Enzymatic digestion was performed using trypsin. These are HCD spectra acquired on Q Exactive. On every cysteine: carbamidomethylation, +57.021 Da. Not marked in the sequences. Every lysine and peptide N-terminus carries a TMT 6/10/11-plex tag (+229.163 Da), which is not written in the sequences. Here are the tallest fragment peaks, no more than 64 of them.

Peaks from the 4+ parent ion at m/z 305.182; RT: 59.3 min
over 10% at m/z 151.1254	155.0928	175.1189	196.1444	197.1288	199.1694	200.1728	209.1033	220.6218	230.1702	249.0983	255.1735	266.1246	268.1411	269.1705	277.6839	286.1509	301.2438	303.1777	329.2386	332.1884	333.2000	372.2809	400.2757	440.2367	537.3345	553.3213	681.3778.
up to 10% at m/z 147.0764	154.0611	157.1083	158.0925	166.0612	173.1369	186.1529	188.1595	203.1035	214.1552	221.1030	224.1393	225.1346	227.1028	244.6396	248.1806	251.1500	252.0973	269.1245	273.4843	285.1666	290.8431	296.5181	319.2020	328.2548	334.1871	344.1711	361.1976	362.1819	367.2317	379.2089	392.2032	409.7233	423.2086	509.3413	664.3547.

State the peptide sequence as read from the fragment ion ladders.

The precursor at m/z 305.182 with charge 4+ has a neutral mass of 1216.699 Da.

y series, read from the C-terminus, beginning at water plus a proton (19.018):
y1 175.1189: +156.1011 = R
y2 303.1777: +128.0588 = Q
y3 440.2367: +137.0590 = H
y4 553.3213: +113.0846 = L/I
y5 681.3778: +128.0565 = Q
Remaining mass between the last y ion and MH+: 536.33 = residues left unassigned

Starting from a proton (1.007), the b series reads from the N-terminus:
b1 329.2386: +328.2313 = V with the terminal +229.16
b2 400.2757: +71.0371 = A
b3 537.3345: +137.0588 = H

The match is VAHQLHQR (calculated mass 1216.699 Da). Telling L from I takes more than these masses.

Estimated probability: 99%
Annotation: 329.2386 = b1 | 230.1702 = intact tag | 400.2757 = b2 | 303.1777 = y2 | 301.2438 = a1 | 175.1189 = y1 | 440.2367 = y3 | 286.1509 = y2-NH3 | 537.3345 = b3 | 553.3213 = y4 | 681.3778 = y5 | 333.2000 = b4++ | 220.6218 = y3++ | 266.1246 = HQ internal | 372.2809 = a2 | 209.1033 = AH internal | 269.1705 = b3++ | 664.3547 = y5-NH3 | 509.3413 = a3 | 379.2089 = HQL internal | 158.0925 = y1-NH3 | 273.4843 = y6+++ | 409.7233 = y6++ | 285.1666 = y2-H2O | 423.2086 = y3-NH3 | 251.1500 = LH internal | 157.1083 = y1-H2O